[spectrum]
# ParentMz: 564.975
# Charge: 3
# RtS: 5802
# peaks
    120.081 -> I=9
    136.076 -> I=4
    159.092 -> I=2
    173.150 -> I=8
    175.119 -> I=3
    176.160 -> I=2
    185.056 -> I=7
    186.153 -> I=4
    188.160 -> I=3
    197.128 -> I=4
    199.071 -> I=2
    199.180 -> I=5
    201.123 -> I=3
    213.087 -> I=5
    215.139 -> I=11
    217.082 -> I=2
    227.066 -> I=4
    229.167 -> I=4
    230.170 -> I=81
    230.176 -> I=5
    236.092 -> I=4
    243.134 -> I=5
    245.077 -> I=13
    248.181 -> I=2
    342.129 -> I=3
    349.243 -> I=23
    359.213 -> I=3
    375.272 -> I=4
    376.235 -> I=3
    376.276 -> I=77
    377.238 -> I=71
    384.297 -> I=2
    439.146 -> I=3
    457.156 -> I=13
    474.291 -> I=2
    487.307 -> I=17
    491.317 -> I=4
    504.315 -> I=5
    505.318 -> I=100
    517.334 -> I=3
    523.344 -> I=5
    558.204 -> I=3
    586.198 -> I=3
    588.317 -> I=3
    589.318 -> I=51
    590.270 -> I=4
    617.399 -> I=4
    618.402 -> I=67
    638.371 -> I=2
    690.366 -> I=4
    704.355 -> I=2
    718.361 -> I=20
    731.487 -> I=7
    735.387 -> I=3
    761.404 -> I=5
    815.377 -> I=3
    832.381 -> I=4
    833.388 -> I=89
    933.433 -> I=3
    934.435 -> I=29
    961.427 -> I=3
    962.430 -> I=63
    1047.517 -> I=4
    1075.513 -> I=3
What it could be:
1. [TMT6plex]-FPDEDEILEK[TMT6plex], probability 99%
Modified residues: a TMT 6/10/11-plex tag on the N-terminus and a TMT 6/10/11-plex tag on K10 | Formula: C71[13C]8H123N13[15N]2O25 | Calculated mass: 1691.9024 Da | Matched intensity: 86% | Bonds covered: 9 of 9 | Organism: Homo sapiens | Stretches of unproven order: none
Annotated peaks:
mz,ion
120.081,imm F
213.087,internal PD
215.139,internal EI-CO
217.082,internal DE-CO
227.066,internal DE-H2O
230.170,intact tag
243.134,internal EI
245.077,internal DE
342.129,internal PDE
349.243,a1
376.276,y1
377.238,b1
457.156,internal PDED
474.291,b2
487.307,y2-H2O
505.318,y2
586.198,internal PDEDE
589.318,b3
618.402,y3
690.366,a4
718.361,b4
731.487,y4
815.377,b5-H2O
833.388,b5
934.435,a6
962.430,b6
1047.517,a7
1075.513,b7

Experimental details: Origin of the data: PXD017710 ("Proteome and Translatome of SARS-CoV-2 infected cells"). The sample comes from Homo sapiens. Sample conditions: run type: fraction series; material: cells; fraction: 1. Digested with trypsin. The measurements used Q Exactive HF as the mass spectrometer and HCD for fragmentation.